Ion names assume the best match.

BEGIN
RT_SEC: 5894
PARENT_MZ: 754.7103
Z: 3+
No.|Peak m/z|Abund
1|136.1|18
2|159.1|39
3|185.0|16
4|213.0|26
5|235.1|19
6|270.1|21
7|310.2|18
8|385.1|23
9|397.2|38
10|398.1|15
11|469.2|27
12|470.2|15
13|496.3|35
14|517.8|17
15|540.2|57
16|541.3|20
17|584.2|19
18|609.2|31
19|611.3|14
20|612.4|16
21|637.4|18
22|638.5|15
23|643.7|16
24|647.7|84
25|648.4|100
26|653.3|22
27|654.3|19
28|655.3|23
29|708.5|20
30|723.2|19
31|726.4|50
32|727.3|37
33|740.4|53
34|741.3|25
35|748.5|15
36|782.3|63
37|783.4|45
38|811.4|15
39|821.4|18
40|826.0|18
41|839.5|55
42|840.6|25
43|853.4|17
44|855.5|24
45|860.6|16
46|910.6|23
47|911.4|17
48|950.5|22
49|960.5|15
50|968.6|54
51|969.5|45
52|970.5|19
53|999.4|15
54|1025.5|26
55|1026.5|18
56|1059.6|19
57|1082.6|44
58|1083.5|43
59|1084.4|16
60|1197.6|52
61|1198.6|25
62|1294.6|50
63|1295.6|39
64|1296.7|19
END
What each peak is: 136.1 immonium Y | 159.1 a2 | 310.2 y2 | 397.2 y3 | 496.3 y4 | 584.2 b5 | 609.2 y5 | 637.4 b6-H2O | 647.7 y12++ | 655.3 b6 | 726.4 b7 | 740.4 y6 | 741.3 y6 M+1 | 821.4 b8-H2O | 839.5 b8 | 840.6 b8 M+1 | 853.4 y7 | 910.6 y8 | 950.5 b9-H2O | 1025.5 y9 | 1026.5 y9 M+1 | 1082.6 y10 | 1197.6 y11 | 1198.6 y11 M+1 | 1294.6 y12 | 1295.6 y12 M+1
Best hit: SVPHYAAIEPDGN[Deamidated]GLMIVSYK (probable)
Monoisotopic mass: 2261.1038 Da | Error: +2.3 ppm | Matched intensity: 46% | Bond coverage: 15 of 20 | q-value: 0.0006 | From protein: NudC domain-containing protein 1 (NUDCD1, Q96RS6) | Protein positions: 230-250 | Species: Homo sapiens

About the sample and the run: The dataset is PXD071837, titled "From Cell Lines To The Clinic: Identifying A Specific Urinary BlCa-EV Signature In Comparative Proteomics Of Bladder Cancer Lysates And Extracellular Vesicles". Biological source: Homo sapiens. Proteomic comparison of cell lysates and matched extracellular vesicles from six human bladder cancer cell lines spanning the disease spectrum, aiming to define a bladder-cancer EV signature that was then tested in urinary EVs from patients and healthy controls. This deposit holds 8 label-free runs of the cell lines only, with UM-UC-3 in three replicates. Enzymatic digestion was performed using trypsin. How were the spectra acquired? On Orbitrap Eclipse, using HCD. MS2 resolution: low (0.5 m/z tolerance).